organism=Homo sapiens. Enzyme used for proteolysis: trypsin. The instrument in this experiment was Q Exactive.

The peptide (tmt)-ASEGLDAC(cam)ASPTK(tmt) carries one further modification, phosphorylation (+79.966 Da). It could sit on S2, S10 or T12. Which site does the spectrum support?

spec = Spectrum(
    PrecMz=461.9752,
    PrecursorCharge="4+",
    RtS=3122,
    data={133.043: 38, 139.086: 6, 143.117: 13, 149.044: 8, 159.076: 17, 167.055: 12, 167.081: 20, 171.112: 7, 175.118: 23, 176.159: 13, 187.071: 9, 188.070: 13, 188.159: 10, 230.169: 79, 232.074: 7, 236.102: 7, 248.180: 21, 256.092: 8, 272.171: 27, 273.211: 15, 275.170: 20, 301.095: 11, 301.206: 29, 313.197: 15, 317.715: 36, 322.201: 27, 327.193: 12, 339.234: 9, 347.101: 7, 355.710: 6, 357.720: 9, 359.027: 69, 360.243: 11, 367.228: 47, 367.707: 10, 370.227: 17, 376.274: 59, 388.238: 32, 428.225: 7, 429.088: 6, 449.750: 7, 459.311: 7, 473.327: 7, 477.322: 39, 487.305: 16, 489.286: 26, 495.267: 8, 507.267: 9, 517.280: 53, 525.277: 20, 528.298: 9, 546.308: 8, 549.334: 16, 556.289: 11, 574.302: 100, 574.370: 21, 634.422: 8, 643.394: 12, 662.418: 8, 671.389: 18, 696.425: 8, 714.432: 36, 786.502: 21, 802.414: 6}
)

There is a fit between y2 at 477.322 and y3 at 574.370 and S10, and none between y2 at 477.322 and y3 at 574.370 and T12. Putting the modification on S10 matches b2 at 388.238, b3 at 517.280 and b4 at 574.302; putting it on S2 does not. Modification site S10, peptide (tmt)-ASEGLDAC(cam)AS(ph)PTK(tmt).

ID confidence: firm, 99%
Peak identities: 376.274 (y1), 477.322 (y2), 574.370 (y3), 301.206 (b1), 388.238 (b2), 517.280 (b3), 574.302 (b4), 802.414 (b6), 459.311 (y2-H2O), 643.394 (y4-H3PO4), 322.201 (y4-H3PO4^2), 714.432 (y5-H3PO4), 357.720 (y5-H3PO4^2), 370.227 (b2-H2O), 556.289 (b4-H2O), 273.211 (a1), 360.243 (a2), 489.286 (a3), 546.308 (a4), 143.117 (int. GL-CO), 159.076 (int. EG-CO), 171.112 (int. GL), 187.071 (int. EG), 232.074 (int. AC(cam)), 347.101 (int. DAC(cam)), 133.043 (immonium C(cam)), 230.169 (whole tag)